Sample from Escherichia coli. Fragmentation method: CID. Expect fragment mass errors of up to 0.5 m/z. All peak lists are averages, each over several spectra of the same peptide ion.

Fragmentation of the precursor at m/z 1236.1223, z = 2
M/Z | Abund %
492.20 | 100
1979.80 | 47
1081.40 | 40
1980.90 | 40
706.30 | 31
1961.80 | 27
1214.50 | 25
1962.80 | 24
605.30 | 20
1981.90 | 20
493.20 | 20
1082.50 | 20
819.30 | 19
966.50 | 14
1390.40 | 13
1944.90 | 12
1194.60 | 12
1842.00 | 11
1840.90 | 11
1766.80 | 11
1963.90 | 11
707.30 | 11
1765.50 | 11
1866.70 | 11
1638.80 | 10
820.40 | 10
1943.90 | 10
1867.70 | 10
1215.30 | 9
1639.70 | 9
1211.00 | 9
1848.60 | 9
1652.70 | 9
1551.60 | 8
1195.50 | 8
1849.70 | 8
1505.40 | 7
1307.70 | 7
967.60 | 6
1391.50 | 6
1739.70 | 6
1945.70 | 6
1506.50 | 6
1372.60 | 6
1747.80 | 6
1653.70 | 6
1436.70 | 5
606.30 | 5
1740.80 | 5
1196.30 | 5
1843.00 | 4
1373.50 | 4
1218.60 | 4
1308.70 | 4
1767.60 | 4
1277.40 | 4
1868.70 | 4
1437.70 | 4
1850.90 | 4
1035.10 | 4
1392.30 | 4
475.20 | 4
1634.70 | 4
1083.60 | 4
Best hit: LM(ox)EQITTSDELIDFLTLPGYR
Confidence: 99%
Alternatives: n/a
Modified residues: oxidation on M2
Elemental formula: C110H175N25O37S
Monoisotopic mass: 2470.2301 Da
Intensity explained: 73%
Assigned peaks:
y4-NH3: 475.20
y4: 492.20
y4 M+1: 493.20
y5: 605.30
y5 M+1: 606.30
y6: 706.30
y6 M+1: 707.30
y7: 819.30
y7 M+1: 820.40
y8: 966.50
y8 M+1: 967.60
y9: 1081.40
y9 M+1: 1082.50
y10: 1194.60
y10 M+1: 1195.50
b11: 1277.40
y11: 1307.70
y11 M+1: 1308.70
b12-H2O: 1372.60
y12: 1436.70
y12 M+1: 1437.70
y13: 1551.60
b14-H2O: 1634.70
y14: 1638.80
y14 M+1: 1639.70
b14: 1652.70
b14 M+1: 1653.70
y15: 1739.70
y15 M+1: 1740.80
b15-H2O: 1747.80
y16: 1840.90
y16 M+1: 1842.00
b16: 1866.70
b16 M+1: 1867.70
b17-H2O: 1961.80
b17-H2O M+1: 1962.80
b17: 1979.80
b17 M+1: 1980.90